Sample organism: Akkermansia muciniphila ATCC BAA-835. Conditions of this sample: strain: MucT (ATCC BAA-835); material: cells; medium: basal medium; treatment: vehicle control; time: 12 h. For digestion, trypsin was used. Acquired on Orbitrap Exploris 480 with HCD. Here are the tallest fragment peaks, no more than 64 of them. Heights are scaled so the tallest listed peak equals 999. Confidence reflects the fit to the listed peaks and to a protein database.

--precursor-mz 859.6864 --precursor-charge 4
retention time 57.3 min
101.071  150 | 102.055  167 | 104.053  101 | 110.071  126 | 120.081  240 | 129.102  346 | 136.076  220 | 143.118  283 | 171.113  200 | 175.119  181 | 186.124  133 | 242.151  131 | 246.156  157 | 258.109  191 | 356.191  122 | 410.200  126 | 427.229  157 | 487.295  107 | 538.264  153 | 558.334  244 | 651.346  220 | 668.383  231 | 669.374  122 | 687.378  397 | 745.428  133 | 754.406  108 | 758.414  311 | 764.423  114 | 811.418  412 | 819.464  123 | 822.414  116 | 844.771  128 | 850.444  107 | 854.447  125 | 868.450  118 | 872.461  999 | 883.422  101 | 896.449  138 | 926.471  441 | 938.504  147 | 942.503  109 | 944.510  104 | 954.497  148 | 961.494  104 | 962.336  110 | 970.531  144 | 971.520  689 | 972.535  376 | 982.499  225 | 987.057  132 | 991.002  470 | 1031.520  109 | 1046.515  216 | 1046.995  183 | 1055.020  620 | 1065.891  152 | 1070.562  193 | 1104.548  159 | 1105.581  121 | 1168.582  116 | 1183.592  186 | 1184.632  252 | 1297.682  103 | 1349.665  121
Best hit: no peptide assigned